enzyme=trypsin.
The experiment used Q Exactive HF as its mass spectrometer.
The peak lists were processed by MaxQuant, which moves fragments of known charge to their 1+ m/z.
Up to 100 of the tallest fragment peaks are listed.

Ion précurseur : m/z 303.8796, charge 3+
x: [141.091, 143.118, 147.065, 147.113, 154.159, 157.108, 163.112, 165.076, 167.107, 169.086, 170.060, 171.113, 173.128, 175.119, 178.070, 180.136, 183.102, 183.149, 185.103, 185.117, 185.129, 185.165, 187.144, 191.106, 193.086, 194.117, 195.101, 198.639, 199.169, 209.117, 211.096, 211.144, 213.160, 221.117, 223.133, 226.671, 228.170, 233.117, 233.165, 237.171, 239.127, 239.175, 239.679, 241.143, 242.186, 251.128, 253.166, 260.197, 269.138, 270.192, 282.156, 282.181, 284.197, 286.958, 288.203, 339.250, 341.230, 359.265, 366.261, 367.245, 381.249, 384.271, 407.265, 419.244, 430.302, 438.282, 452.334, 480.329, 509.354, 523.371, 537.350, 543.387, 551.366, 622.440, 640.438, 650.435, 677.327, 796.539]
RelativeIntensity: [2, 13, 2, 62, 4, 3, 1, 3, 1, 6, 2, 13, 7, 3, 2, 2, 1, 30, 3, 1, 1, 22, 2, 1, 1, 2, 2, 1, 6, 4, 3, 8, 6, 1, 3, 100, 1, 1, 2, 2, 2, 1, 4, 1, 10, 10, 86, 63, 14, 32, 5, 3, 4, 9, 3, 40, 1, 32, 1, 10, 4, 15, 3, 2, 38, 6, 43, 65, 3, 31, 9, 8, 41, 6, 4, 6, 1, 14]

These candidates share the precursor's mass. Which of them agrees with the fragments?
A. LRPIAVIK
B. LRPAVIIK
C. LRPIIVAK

LRPIAVIK, option A. Matched fragment ions of the b and y series: 13 for A, 11 for B and 8 for C.

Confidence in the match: 99%
Fragment ions: {"internal AV-CO": 143.118, "y1": 147.113, "internal AV": 171.113, "b3-H2O^2": 175.119, "y3^2": 180.136, "internal PI-CO": 183.149, "internal IA": 185.129, "internal VI-CO": 185.165, "internal PI": 211.144, "internal VI": 213.160, "y2-H2O": 242.186, "b2-NH3": 253.166, "y2": 260.197, "b2": 270.192, "internal PIA": 282.181, "internal IAV": 284.197, "a3": 339.250, "y3": 359.265, "b3": 367.245, "internal PIAV": 381.249, "y4": 430.302, "internal RPIA": 438.282, "a4": 452.334, "b4": 480.329, "a5": 523.371, "y5": 543.387, "b5": 551.366, "a6": 622.440, "y6": 640.438, "b6": 650.435, "y7": 796.539}